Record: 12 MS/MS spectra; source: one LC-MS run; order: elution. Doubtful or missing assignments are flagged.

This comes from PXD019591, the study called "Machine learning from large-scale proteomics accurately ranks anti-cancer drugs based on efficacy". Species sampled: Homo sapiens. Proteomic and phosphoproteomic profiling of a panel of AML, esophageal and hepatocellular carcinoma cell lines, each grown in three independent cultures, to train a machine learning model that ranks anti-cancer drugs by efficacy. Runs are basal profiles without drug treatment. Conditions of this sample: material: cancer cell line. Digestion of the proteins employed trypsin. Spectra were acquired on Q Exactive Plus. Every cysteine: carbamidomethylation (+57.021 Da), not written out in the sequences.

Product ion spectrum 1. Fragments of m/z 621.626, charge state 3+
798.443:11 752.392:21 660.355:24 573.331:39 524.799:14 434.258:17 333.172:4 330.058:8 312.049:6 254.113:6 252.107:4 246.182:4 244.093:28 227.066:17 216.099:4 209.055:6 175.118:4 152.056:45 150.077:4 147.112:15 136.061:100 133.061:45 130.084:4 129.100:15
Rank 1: DQTTS(+79.97)TTHINHISTVK
Conf.: 0.45
Could also be: DQTTST(+79.97)THINHISTVK (0.30); DQTTSTT(+79.97)HINHISTVK (0.10)
Localization is not certain.
Organism: Homo sapiens; Measured neutral mass: 1861.856 Da
Ions assigned under the best match: 129.100 = y1-H2O | 130.084 = y1-NH3 | 147.112 = y1 | 216.099 = a2 | 227.066 = b2-NH3 | 244.093 = b2 | 246.182 = y2 | 434.258 = y4 | 524.799 = y9^2 | 660.355 = y12-H3PO4^2 | 798.443 = y7

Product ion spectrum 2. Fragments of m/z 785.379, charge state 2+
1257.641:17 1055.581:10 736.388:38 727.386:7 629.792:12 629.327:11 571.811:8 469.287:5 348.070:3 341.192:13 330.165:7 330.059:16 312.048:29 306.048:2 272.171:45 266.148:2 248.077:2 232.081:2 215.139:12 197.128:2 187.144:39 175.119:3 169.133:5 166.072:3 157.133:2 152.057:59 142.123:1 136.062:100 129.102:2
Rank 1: TLDSGTSEIVKS(+79.97)PR
Conf.: 0.99
Organism: Homo sapiens; Measured neutral mass: 1568.743 Da
Ions assigned: 175.119 = y1 | 187.144 = a2 | 197.128 = b2-H2O | 215.139 = b2 | 272.171 = y2 | 330.165 = b3 | 341.192 = y3-H3PO4 | 469.287 = y4-H3PO4 | 571.811 = y11-H3PO4^2 | 629.327 = y12-H3PO4^2 | 736.388 = p-H3PO4^2 | 1055.581 = y10-H3PO4 | 1257.641 = y12-H3PO4

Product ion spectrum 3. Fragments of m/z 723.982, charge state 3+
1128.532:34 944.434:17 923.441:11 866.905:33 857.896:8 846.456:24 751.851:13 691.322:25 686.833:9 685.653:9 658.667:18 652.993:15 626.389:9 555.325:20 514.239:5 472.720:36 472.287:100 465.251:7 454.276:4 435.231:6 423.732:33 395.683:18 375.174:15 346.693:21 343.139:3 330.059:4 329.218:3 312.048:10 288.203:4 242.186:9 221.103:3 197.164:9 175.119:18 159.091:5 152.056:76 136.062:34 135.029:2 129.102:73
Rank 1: KLSSWDQAET(+79.97)PGHT(+79.97)PSLR
Conf.: 0.80
Could also be: KLSS(+79.97)WDQAETPGHT(+79.97)PSLR (0.05)
Localization is not certain.
Organism: Homo sapiens; Measured neutral mass: 2168.924 Da
Ions assigned under the best match: 159.091 = imm W | 175.119 = y1 | 242.186 = b2 | 288.203 = y2 | 329.218 = b3 | 346.693 = y6-H3PO4^2 | 395.683 = y6^2 | 423.732 = y8-H3PO4^2 | 454.276 = y4-H2O | 472.287 = y4 | 472.720 = y8^2 | 555.325 = y5-H3PO4 | 691.322 = p-H3PO4^3 | 846.456 = y8-H3PO4 | 944.434 = y8 | 1128.532 = b10-H3PO4

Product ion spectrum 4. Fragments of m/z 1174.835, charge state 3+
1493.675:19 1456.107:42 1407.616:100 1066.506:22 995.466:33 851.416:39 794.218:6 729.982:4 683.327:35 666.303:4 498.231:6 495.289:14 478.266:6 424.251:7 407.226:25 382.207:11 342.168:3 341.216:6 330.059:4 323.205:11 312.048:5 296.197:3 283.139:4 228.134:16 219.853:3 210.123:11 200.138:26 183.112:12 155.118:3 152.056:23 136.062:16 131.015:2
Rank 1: QVLTAPGS(+79.97)AGQPRSEDEDS(+79.97)LEEAGSPAPGPCPR
Conf.: 0.15
Could also be: QVLTAPGS(+79.97)AGQPRS(+79.97)EDEDSLEEAGSPAPGPCPR (0.10); QVLTAPGSAGQPRS(+79.97)EDEDS(+79.97)LEEAGSPAPGPCPR (0.10); QVLT(+79.97)APGSAGQPRSEDEDS(+79.97)LEEAGSPAPGPCPR (0.10)
Localization is not certain.
Measured neutral mass: 3521.483 Da
Ions assigned under the best match: 200.138 = a2 | 210.123 = b2-H2O | 228.134 = b2 | 283.139 = internal GQP | 323.205 = b3-H2O | 341.216 = b3 | 342.168 = y6^2 | 424.251 = b4-H2O | 495.289 = b5-H2O | 666.303 = y6-NH3 | 683.327 = y6 | 851.416 = y8 | 995.466 = y10 | 1066.506 = y11

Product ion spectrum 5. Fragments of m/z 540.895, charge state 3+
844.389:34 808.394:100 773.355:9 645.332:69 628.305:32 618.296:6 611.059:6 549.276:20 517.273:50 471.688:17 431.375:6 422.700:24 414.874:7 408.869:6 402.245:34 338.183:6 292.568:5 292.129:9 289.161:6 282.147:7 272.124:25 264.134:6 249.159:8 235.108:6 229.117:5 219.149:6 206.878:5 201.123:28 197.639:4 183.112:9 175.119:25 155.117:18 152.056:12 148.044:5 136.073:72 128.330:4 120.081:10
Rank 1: SLPTT(+79.97)VPES(+79.97)PNYR
Conf.: 0.60
Could also be: SLPT(+79.97)TVPES(+79.97)PNYR (0.30); S(+79.97)LPTTVPES(+79.97)PNYR (0.10)
Localization is not certain.
Organism: Homo sapiens; Measured neutral mass: 1619.663 Da
Ions assigned under the best match: 175.119 = y1 | 183.112 = b2-H2O | 201.123 = b2 | 338.183 = y2 | 422.700 = y7-H3PO4^2 | 471.688 = y7^2 | 549.276 = y4 | 618.296 = y5-H3PO4 | 844.389 = y7-H3PO4

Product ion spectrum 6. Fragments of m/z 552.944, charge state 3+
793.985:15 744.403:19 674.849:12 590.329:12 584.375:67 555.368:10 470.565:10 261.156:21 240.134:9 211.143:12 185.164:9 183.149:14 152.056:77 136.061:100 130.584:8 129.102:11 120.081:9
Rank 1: LPPAAAS(+79.97)PGACPLLGGK
Conf.: 0.90
Organism: Homo sapiens; Measured neutral mass: 1655.810 Da
Ions assigned: 129.102 = y1-H2O | 183.149 = a2 | 211.143 = b2 | 240.134 = internal PAA | 261.156 = y3 | 584.375 = y6 | 590.329 = b7-H3PO4 | 674.849 = y15-H3PO4^2 | 744.403 = y7

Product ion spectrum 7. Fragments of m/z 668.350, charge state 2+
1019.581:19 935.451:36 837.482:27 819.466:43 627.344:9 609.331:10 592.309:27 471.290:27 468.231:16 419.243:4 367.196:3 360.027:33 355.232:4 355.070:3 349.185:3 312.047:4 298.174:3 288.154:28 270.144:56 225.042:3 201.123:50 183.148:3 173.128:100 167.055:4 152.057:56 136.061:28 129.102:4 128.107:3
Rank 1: TVSLPLSS(+79.97)PNIK
Conf.: 0.65
Could also be: TVSLPLS(+79.97)SPNIK (0.25)
Localization is not certain.
Organism: Homo sapiens; Measured neutral mass: 1334.685 Da
Ions assigned under the best match: 129.102 = y1-H2O | 173.128 = a2 | 201.123 = b2 | 270.144 = b3-H2O | 288.154 = b3 | 298.174 = internal SLP | 419.243 = y8-H3PO4^2 | 468.231 = y8^2 | 471.290 = y4 | 627.344 = y6-H3PO4 | 837.482 = y8-H3PO4 | 935.451 = y8

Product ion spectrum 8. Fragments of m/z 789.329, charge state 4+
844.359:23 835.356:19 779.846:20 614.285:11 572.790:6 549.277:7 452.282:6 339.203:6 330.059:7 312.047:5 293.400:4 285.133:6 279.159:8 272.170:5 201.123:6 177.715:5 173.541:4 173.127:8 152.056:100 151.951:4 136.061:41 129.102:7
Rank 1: HFS(+79.97)TLKDDDLVEFSDLES(+79.97)EDDERPR
Conf.: 0.30
Could also be: HFST(+79.97)LKDDDLVEFSDLES(+79.97)EDDERPR (0.10); HFSTLKDDDLVEFS(+79.97)DLES(+79.97)EDDERPR (0.10); HFS(+79.97)TLKDDDLVEFS(+79.97)DLESEDDERPR (0.05)
Localization is not certain.
Measured neutral mass: 3153.287 Da
Ions assigned under the best match: 272.170 = y2 | 279.159 = y4^2 | 285.133 = b2 | 614.285 = y10-H3PO4^2

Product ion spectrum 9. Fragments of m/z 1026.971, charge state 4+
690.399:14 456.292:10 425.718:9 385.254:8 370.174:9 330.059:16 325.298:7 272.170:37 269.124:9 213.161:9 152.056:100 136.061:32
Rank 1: no peptide assigned
Measured neutral mass: 4103.855 Da

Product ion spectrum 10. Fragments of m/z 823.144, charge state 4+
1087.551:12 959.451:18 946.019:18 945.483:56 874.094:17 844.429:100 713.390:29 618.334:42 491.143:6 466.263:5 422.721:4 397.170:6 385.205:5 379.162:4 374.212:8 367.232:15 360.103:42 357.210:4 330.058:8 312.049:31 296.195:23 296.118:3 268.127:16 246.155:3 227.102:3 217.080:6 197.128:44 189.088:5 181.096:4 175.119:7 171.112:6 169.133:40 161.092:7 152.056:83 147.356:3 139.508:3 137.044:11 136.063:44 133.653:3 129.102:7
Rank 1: TSPVVAPTS(+79.97)EPSS(+79.97)PLHTQLLKDPEPAFQR
Conf.: 0.20
Could also be: TSPVVAPTSEPS(+79.97)S(+79.97)PLHTQLLKDPEPAFQR (0.20); TSPVVAPTSEPSS(+79.97)PLHT(+79.97)QLLKDPEPAFQR (0.15); TSPVVAPT(+79.97)SEPSS(+79.97)PLHTQLLKDPEPAFQR (0.10)
Localization is not certain.
Measured neutral mass: 3288.547 Da
Ions assigned under the best match: 161.092 = a2 | 175.119 = y1 | 189.088 = b2 | 268.127 = b3-H2O | 296.195 = internal PVV | 357.210 = a4 | 367.232 = internal PVVA | 385.205 = b4 | 422.721 = y7^2 | 466.263 = b5-H2O | 618.334 = y5 | 844.429 = y7 | 959.451 = y8 | 1087.551 = y9

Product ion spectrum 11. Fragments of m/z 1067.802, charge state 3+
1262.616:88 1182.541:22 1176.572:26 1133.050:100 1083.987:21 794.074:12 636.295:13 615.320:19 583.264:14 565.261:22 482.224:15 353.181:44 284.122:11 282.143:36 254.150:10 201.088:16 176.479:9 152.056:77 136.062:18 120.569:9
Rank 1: (-17.03)-QGLAETASPVAVSLRSDGS(+79.97)ENLCT(+79.97)PQQSR
Conf.: 0.15
Could also be: (-17.03)-QGLAETASPVAVSLRS(+79.97)DGSENLCT(+79.97)PQQSR (0.15); (-17.03)-QGLAETASPVAVS(+79.97)LRSDGSENLCT(+79.97)PQQSR (0.10); (-17.03)-QGLAETAS(+79.97)PVAVSLRSDGSENLCT(+79.97)PQQSR (0.05)
Localization is not certain.
Measured neutral mass: 3200.384 Da
Ions assigned under the best match: 254.150 = a3 | 282.143 = b3 | 353.181 = b4 | 482.224 = b5 | 565.261 = b6-H2O | 615.320 = y5 | 636.295 = b7-H2O | 1083.987 = y19-H3PO4^2

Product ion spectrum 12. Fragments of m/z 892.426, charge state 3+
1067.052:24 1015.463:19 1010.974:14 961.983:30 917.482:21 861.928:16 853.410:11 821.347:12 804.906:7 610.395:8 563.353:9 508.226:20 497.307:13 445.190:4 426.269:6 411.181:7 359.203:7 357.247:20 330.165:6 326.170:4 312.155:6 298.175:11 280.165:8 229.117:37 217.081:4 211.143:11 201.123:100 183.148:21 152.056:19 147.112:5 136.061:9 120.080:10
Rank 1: DITDPLSLNTCTDEGHVVLAS(+79.97)PLK
Conf.: 0.90
Organism: Homo sapiens; Measured neutral mass: 2674.256 Da
Ions assigned: 147.112 = y1 | 183.148 = internal PL-CO | 201.123 = a2 | 211.143 = internal PL | 217.081 = internal TD | 229.117 = b2 | 280.165 = internal PLS-H2O | 298.175 = internal PLS | 312.155 = b3-H2O | 326.170 = internal DPL | 330.165 = b3 | 357.247 = y3 | 426.269 = y4-H3PO4 | 445.190 = b4 | 497.307 = y5-H3PO4 | 610.395 = y6-H3PO4 | 804.906 = y15-H3PO4^2 | 861.928 = y16-H3PO4^2 | 961.983 = y18-H3PO4^2 | 1010.974 = y18^2 | 1067.052 = y20-H3PO4^2